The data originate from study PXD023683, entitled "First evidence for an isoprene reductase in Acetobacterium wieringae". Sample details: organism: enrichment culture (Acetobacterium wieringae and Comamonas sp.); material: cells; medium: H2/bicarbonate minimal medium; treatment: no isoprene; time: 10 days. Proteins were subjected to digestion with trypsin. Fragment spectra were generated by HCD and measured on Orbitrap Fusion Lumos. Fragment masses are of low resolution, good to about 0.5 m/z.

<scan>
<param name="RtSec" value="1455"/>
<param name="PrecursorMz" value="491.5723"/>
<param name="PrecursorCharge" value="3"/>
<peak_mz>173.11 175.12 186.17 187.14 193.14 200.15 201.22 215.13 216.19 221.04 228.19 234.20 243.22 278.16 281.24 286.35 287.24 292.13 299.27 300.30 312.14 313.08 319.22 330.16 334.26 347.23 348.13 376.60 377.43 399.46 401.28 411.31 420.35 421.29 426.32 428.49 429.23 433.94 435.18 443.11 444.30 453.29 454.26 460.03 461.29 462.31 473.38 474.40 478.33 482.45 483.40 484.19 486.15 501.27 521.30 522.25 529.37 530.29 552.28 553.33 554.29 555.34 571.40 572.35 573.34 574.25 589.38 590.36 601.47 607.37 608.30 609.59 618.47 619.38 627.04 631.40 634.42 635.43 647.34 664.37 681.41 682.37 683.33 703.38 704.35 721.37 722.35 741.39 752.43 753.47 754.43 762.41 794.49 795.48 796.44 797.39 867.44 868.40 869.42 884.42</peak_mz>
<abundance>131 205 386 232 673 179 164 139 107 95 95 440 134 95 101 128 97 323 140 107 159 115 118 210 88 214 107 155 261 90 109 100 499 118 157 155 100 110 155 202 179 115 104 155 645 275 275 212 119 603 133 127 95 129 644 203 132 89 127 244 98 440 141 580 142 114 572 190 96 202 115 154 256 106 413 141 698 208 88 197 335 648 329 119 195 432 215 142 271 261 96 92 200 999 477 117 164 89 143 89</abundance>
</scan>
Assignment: GYKEENYQNLSK - confident
Modifications: none | Elemental formula: C64H97N17O23 | Explained intensity: 23% | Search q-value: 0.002 | Neutral mass: 1471.695 Da
Matched peaks:
* 193.14 = a2
* 221.04 = b2
* 234.20 = y2
* 347.23 = y3
* 433.94 = y7++ or b7-H2O++
* 461.29 = y4
* 462.31 = y4 isotope
* 478.33 = b4
* 571.40 = y5-H2O
* 589.38 = y5
* 590.36 = y5 isotope
* 607.37 = b5
* 627.04 = y10++
* 721.37 = b6
* 722.35 = b6 isotope
* 752.43 = y6
* 884.42 = b7